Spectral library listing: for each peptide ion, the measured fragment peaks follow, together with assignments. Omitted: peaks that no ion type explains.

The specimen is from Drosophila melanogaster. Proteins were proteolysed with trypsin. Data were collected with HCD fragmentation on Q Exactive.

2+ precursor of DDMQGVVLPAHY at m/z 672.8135
> 487.229 ; intensité 100.0 "y4"
> 319.139 ; intensité 76.9 "y2"
> 110.071 ; intensité 70.7 "H immonium"
> 104.053 ; intensité 61.3 "M immonium"
> 136.076 ; intensité 30.9 "Y immonium"
> 306.156 ; intensité 25.9 "int. PAH"
> 231.060 ; intensité 25.4 "b2"
> 600.315 ; intensité 24.9 "y5"
> 855.476 ; intensité 16.9 "y8"
> 699.385 ; intensité 14.2 "y6"
> 285.154 ; intensité 13.3 "int. QGV"
> 256.165 ; intensité 10.8 "int. GVV"
> 203.066 ; intensité 10.1 "a2"
> 101.071 ; intensité 9.8 "Q immonium"
> 384.223 ; intensité 9.1 "int. QGVV"
> 469.218 ; intensité 9.1 "y4-H2O"
Certainty: very high, 99%

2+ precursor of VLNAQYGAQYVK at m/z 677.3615
> 185.165 ; intensité 100.0 "a2"
> 828.423 ; intensité 52.3 "y7"
> 213.160 ; intensité 41.7 "b2"
> 665.364 ; intensité 39.8 "y6"
> 327.202 ; intensité 32.3 "b3"
> 1141.564 ; intensité 30.3 "y10"
> 420.187 ; intensité 20.8 "int. AQYG"
> 1027.520 ; intensité 20.2 "y9"
> 939.458 ; intensité 20.2 "y8-NH3"
> 158.092 ; intensité 19.8 "int. NA-CO"
> 147.113 ; intensité 18.6 "y1"
> 314.145 ; intensité 18.2 "int. NAQ"
> 228.134 ; intensité 16.9 "int. LN"
> 186.087 ; intensité 16.9 "int. NA"
> 409.246 ; intensité 16.2 "y3"
> 956.484 ; intensité 15.7 "y8"
> 101.071 ; intensité 15.3 "Q immonium"
> 136.076 ; intensité 14.4 "Y immonium"
> 246.182 ; intensité 12.3 "y2"
> 200.103 ; intensité 12.1 "int. AQ"
> 537.305 ; intensité 11.9 "y4"
> 130.086 ; intensité 10.8 "y1-NH3"
> 129.102 ; intensité 10.8 "y1-H2O"
> 299.171 ; intensité 10.7 "int. LNA"
> 398.239 ; intensité 10.3 "b4"
> 292.129 ; intensité 8.8 "int. QY"
> 257.124 ; intensité 8.1 "int. GAQ"
> 1124.539 ; intensité 7.4 "y10-NH3"
> 608.342 ; intensité 7.1 "y5"
> 264.134 ; intensité 6.0 "int. QY-CO"
> 520.270 ; intensité 5.5 "y4-NH3"
Certainty: very high, 99%